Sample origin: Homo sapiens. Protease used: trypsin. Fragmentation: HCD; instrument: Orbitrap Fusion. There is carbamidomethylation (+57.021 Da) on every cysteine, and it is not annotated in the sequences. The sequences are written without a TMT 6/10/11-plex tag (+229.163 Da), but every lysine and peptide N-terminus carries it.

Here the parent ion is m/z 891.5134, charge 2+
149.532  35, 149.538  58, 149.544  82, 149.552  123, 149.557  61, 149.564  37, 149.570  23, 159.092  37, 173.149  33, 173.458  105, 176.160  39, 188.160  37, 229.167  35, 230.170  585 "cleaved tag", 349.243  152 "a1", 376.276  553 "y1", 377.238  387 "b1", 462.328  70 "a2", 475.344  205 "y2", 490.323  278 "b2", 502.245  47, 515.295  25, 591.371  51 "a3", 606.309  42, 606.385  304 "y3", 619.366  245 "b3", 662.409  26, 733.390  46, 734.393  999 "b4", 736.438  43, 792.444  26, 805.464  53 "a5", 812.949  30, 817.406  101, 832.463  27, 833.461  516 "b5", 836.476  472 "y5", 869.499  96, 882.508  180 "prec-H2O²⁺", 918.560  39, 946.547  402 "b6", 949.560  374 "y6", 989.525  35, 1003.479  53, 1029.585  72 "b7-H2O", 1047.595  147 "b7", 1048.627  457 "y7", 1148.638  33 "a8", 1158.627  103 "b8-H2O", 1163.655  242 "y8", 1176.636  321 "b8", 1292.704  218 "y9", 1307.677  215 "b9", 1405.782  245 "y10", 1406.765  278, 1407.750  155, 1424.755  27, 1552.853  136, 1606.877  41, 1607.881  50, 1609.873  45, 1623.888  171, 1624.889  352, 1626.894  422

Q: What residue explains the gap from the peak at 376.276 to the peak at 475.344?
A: Measured gap 99.068 versus residue mass 99.068: a match to valine (V).

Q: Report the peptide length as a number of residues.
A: The peptide is 11 residues long.

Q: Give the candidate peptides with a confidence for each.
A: FLEDVITEMVK - 0.99

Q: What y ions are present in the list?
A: y1, y2, y3, y5, y6, y7, y8, y9 and y10.

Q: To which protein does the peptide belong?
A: Fibrous sheath-interacting protein 2 (FSIP2, Q5CZC0), residues 5786 to 5796.